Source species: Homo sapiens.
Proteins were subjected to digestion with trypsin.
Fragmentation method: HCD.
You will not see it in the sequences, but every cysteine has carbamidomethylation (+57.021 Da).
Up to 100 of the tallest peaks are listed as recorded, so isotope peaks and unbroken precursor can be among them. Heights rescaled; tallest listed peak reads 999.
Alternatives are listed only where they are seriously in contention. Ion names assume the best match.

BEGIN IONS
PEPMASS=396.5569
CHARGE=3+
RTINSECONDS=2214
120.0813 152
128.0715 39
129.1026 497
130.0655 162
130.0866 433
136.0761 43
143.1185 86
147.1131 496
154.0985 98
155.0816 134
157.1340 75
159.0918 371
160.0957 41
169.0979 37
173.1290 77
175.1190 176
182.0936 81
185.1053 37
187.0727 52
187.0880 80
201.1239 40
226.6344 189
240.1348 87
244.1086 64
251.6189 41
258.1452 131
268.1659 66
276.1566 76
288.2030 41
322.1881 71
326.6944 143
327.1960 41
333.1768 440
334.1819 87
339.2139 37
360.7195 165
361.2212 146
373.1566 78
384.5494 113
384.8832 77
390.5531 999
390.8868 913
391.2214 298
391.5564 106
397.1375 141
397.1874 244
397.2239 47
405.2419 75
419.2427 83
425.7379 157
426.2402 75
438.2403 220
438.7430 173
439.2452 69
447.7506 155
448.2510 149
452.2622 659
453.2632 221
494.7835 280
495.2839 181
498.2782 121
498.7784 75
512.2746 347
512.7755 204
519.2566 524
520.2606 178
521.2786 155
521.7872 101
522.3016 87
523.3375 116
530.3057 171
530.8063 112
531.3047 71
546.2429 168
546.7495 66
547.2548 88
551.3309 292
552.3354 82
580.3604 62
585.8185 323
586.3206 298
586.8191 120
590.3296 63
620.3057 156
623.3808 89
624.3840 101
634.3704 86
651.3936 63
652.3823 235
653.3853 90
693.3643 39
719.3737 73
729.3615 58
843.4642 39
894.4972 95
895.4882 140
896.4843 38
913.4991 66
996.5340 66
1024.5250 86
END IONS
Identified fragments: p-H2O+++ (390.5531) | p-H2O+++ isotope (390.8868) | b4-NH3+ (452.2622) | y4+ (519.2566) | y1-H2O+ (129.1026) | y1+ (147.1131) | y3+ (333.1768) | y1-NH3+ (130.0866) | imm(W) (159.0918) | b9-H2O++ (512.2746) | p-H2O+++ 2nd isotope (391.2214) | b5-NH3+ (551.3309) | y8++ (494.7835) | b6-NH3+ (652.3823) | b4-NH3+ isotope (453.2632) | y7++ (438.2403) | b9-H2O++ isotope (512.7755) | b4-NH3++ (226.6344) | y8++ isotope (495.2839) | y4+ isotope (520.2606) | y7++ isotope (438.7430) | y9++ (530.3057) | y5+ (620.3057) | b9++ (521.2786) | b8-H2O++ (447.7506) | b8-H2O++ isotope (448.2510) | b6-NH3++ (326.6944) | b8-NH3+ (895.4882) | y2-H2O+ (258.1452) | y9++ isotope (530.8063) | p-H2O+++ 3rd isotope (391.5564) | y9-NH3++ (521.7872) | b8-H2O+ (894.4972) | b6-NH3+ isotope (653.3853) | y3+ isotope (334.1819) | b9-NH3+ (1024.5250) | b7-H2O++ (419.2427) | b5-NH3+ isotope (552.3354) | b2-H2O+ (182.0936) | int. VT-CO (173.1290) | y2+ (276.1566) | y6+ (719.3737) | y9++ 2nd isotope (531.3047) | y7++ 2nd isotope (439.2452) | int. WG (244.1086) | b6-H2O+ (651.3936) | int. GE (187.0727) | imm(W) isotope (160.0957) | b6-NH3++ isotope (327.1960) | y4-NH3++ (251.6189) | int. VT (201.1239) | b8-NH3+ isotope (896.4843)
Suggested sequence: QAIRVTWGEK, 0.99
Chemical formula: C53H86N16O15; Theoretical neutral mass: 1186.6459 Da; Mass error: +2.5 ppm; Intensity explained: 69%; Bond coverage: 9 of 9; Measured neutral mass: 1186.649 Da